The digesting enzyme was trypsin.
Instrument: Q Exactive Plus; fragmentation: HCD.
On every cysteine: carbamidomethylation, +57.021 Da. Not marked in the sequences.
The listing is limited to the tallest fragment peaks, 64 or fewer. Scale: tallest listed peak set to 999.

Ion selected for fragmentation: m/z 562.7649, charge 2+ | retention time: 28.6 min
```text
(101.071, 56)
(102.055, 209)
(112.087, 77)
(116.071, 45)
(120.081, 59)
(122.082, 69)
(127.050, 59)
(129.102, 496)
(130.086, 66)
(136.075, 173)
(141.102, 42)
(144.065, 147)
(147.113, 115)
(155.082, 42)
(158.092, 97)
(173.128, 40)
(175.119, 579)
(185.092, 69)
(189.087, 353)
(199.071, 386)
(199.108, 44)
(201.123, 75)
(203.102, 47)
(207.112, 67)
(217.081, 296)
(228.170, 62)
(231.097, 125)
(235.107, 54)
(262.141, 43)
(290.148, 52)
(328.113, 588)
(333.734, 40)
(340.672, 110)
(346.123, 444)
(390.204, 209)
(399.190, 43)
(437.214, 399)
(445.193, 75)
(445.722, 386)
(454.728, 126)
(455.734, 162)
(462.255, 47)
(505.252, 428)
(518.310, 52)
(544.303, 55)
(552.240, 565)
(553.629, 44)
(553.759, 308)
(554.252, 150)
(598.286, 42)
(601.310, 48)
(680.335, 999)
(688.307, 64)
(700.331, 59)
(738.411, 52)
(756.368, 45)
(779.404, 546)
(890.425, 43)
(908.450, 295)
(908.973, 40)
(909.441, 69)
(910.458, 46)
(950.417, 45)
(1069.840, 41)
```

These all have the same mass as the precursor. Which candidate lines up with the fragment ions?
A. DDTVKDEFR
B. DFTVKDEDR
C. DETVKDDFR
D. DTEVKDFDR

D - DTEVKDFDR. Matched b and y fragment ions: 3 for A, 4 for B, 12 for C and 16 for D.

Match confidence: 99%
Peak assignments:
175.119  y1
290.148  y2
437.214  y3
552.240  y4
680.335  y5
340.672  y5++
779.404  y6
390.204  y6++
908.450  y7
454.728  y7++
505.252  y8++
217.081  b2
346.123  b3
445.193  b4
688.307  b6
950.417  b8
158.092  y1-NH3
890.425  y7-H2O
445.722  y7-H2O++
199.071  b2-H2O
328.113  b3-H2O
189.087  a2
553.759  precursor-H2O++
554.252  precursor-NH3++
203.102  TE-CO internal
228.170  VK internal
231.097  TE internal
102.055  E immonium
112.087  R-NH3 immonium
120.081  F immonium